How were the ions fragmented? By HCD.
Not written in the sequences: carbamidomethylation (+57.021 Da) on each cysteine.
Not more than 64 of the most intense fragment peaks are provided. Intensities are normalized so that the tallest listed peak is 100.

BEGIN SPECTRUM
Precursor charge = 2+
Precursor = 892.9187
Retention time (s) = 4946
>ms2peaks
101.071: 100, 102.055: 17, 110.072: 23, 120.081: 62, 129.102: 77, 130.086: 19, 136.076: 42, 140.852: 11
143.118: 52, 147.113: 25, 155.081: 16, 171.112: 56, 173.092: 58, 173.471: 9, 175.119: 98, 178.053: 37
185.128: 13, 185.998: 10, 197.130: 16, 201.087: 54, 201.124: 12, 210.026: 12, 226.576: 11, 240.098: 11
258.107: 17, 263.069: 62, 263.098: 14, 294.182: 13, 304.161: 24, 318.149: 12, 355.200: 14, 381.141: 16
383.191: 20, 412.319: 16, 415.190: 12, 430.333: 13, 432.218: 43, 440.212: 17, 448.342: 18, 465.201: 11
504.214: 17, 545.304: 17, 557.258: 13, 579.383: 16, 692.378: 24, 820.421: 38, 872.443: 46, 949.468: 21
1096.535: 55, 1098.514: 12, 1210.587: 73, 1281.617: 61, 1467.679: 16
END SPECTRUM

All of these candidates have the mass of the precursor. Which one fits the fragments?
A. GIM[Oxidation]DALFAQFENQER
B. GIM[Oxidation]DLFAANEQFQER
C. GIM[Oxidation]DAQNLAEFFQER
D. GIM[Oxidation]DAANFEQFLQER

GIM[Oxidation]DAANFEQFLQER, candidate D.

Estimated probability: 99%
Annotated peaks: 101.07 = Imm-Q | 175.12 = y1 | 1210.59 = y9 | 120.08 = Imm-F | 263.07 = int M[Oxidation]D | 1281.62 = y10 | 171.11 = b2 | 1096.54 = y8 | 143.12 = a2 | 432.22 = y3 | 820.42 = y6 | 692.38 = y5 | 304.16 = y2 | 949.47 = y7 | 258.11 = int EQ | 440.21 = b5-CH4SO | 504.21 = b5 | 102.06 = Imm-E | 545.30 = y4 | 1467.68 = y12 | 318.15 = b3 | 415.19 = y3-NH3 | 240.10 = int EQ-H2O